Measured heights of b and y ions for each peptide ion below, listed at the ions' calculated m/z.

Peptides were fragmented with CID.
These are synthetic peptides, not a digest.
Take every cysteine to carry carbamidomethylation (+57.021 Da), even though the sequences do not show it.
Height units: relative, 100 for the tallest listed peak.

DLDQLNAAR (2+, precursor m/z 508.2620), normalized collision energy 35
841.405 : 12 b8
787.406 : 98 y7
770.368 : 29 b7
699.331 : 15 b6
672.379 : 35 y6
585.288 : 48 b5
544.320 : 69 y5
472.204 : 44 b4
450.749 : 17 y8^2
431.236 : 100 y4
394.206 : 34 y7^2
344.145 : 24 b3
336.693 : 5 y6^2
317.193 : 30 y3
272.664 : 2 y5^2
246.156 : 20 y2
229.118 : 34 b2
175.119 : 9 y1

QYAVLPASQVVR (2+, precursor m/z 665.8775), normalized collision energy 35
1156.636 : 3 b11
1057.568 : 1 b10
1039.626 : 1 y10
968.589 : 9 y9
869.520 : 35 y8
830.441 : 1 b8
756.436 : 100 y7
743.409 : 1 b7
601.848 : 1 y11^2
588.346 : 2 y5
575.319 : 49 b5
501.314 : 2 y4
462.235 : 16 b4
435.264 : 2 y8^2
363.166 : 6 b3
292.129 : 3 b2

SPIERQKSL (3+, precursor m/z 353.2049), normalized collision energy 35
485.788 : 61 y8^2
463.756 : 7 b8^2
437.261 : 100 y7^2
420.240 : 7 b7^2
380.719 : 20 y6^2
347.229 : 23 y3
316.198 : 5 y5^2
292.164 : 4 b5^2
219.134 : 2 y2
185.092 : 12 b2

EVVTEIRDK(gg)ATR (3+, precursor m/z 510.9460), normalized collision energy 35
704.369 : 3 y5
651.860 : 45 y10^2
602.326 : 100 y9^2
589.342 : 1 y4
551.802 : 42 y8^2
487.281 : 37 y7^2
430.738 : 27 y6^2
429.234 : 3 b4
352.688 : 2 y5^2
347.204 : 5 y3
295.174 : 4 y4^2
276.167 : 2 y2
229.118 : 2 b2

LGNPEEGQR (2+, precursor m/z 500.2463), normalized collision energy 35
886.401 : 7 y8
829.380 : 7 y7
825.374 : 2 b8
715.337 : 100 y6
697.315 : 2 b7
640.294 : 5 b6
618.284 : 5 y5
511.251 : 2 b5
489.242 : 8 y4
443.704 : 3 y8^2
415.194 : 59 y7^2
382.208 : 1 b4
360.199 : 12 y3
358.172 : 17 y6^2
303.178 : 2 y2
285.156 : 28 b3
175.119 : 2 y1
171.113 : 5 b2

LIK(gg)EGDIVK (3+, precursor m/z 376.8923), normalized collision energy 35
660.356 : 3 y6
531.314 : 9 y5
508.293 : 18 y8^2
474.292 : 2 y4
451.751 : 100 y7^2
442.248 : 3 b7^2
385.706 : 2 b6^2
359.265 : 4 y3
299.682 : 6 b4^2
266.160 : 1 y5^2
246.181 : 3 y2
235.160 : 5 b3^2
227.175 : 12 b2
147.113 : 2 y1

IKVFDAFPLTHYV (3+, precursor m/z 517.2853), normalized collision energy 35
821.456 : 43 b7
729.393 : 51 y6
716.885 : 4 b12^2
674.387 : 10 b6
654.835 : 2 y11^2
635.353 : 3 b11^2
632.340 : 6 y5
603.350 : 1 b5
566.824 : 1 b10^2
459.758 : 5 b8^2
438.734 : 7 y7^2
418.208 : 2 y3
411.231 : 37 b7^2
365.200 : 100 y6^2

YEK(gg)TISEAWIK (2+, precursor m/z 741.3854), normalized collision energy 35
1335.658 : 14 b10
1318.700 : 1 y10
1222.574 : 12 b9
1189.658 : 18 y9
1036.495 : 9 b8
965.457 : 8 b7
947.520 : 84 y8
846.472 : 42 y7
836.415 : 6 b6
749.383 : 8 b5
733.388 : 52 y6
668.333 : 1 b10^2
659.854 : 7 y10^2
646.356 : 12 y5
636.299 : 15 b4
611.791 : 2 b9^2
595.332 : 100 y9^2
535.251 : 50 b3
517.313 : 28 y4
483.232 : 1 b7^2
474.263 : 2 y8^2
446.276 : 13 y3
293.113 : 5 b2
260.197 : 6 y2

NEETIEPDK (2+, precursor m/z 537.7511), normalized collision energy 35
960.452 : 1 y8
928.389 : 7 b8
831.409 : 94 y7
813.362 : 11 b7
716.310 : 24 b6
702.367 : 53 y6
601.319 : 26 y5
587.267 : 8 b5
488.235 : 100 y4
480.730 : 23 y8^2
474.183 : 21 b4
416.208 : 7 y7^2
373.135 : 27 b3
359.193 : 50 y3
351.687 : 4 y6^2
301.163 : 3 y5^2
262.140 : 4 y2
244.093 : 46 b2

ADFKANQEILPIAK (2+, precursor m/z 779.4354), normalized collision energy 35
1411.758 : 3 b13
1340.721 : 5 b12
1224.731 : 1 y11
1130.584 : 26 b10
1096.636 : 32 y10
1025.599 : 17 y9
1017.500 : 7 b9
911.556 : 5 y8
904.416 : 3 b8
783.497 : 4 y7
743.917 : 2 y13^2
706.383 : 1 b13^2
686.403 : 100 y12^2
654.455 : 6 y6
647.315 : 3 b6
614.322 : 2 b11^2
612.869 : 11 y11^2
541.371 : 11 y5
533.272 : 4 b5
462.235 : 2 b4
428.287 : 30 y4

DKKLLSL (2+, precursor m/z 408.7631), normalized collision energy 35
685.424 : 19 b6
598.392 : 23 b5
573.397 : 39 y5
485.308 : 7 b4
445.302 : 2 y4
372.224 : 3 b3
351.250 : 100 y6^2
343.216 : 61 b6^2
332.218 : 3 y3
299.700 : 2 b5^2
244.129 : 5 b2
243.158 : 4 b4^2
219.134 : 25 y2
132.102 : 10 y1